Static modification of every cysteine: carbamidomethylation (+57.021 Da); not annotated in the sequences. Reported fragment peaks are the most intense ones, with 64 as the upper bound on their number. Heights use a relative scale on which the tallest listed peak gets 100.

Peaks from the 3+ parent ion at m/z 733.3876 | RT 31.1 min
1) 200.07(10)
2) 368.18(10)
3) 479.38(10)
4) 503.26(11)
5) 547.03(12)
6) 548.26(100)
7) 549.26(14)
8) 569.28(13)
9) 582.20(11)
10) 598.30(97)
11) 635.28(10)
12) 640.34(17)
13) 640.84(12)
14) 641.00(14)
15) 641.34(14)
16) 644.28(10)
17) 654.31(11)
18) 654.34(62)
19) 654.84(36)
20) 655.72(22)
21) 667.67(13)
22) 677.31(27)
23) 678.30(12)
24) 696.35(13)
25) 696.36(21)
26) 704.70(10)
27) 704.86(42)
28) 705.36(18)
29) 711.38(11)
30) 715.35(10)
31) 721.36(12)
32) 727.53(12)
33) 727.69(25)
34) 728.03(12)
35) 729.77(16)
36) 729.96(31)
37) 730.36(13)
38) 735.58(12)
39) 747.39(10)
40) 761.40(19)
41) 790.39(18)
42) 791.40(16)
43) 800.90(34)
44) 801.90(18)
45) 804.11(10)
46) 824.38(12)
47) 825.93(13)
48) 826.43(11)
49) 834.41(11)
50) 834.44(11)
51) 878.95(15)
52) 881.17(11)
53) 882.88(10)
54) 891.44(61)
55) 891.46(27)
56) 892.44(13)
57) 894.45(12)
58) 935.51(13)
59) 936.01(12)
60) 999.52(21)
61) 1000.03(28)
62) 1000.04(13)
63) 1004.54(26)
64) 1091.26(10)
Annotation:
- y4, 548.26
- y5 +E, 677.31
- y6 +L, 790.39
- y7 +T, 891.44
- y8 +I, 1004.54
- y8++, 503.26
- y12++, 800.90
- y13++ +R, 878.95
- y14++ +L, 935.51
- y15++ +Q, 1000.03
- b5, 598.30
- b10++, 654.34
- b11++ +T, 704.86
- b12++ +L, 761.40
- b13++ +E, 825.93
- prec-H2O+++, 727.69
- y4 iso1, 549.26
Call: AEQLRPK[+114.0429]EQITLEPFER
Assignment confidence: almost certain, 99%
Matched intensity: 48%; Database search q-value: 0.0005; Precursor neutral mass: 2197.141 Da

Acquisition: Sampled organism(s): Euglena gracilis. Sample conditions: strain: NIES-48; material: cells; treatment: anaerobic (sealed, dark, no shaking, 2 days); medium: nitrogen-free modified Cramer-Myers medium pH 3.5; extract: K-epsilon-GG ubiquitin remnant peptide enrichment; method: timsTOF HT, 60 min gradient, DDA. Proteolysis: trypsin. MS2 resolution: low (0.5 m/z tolerance).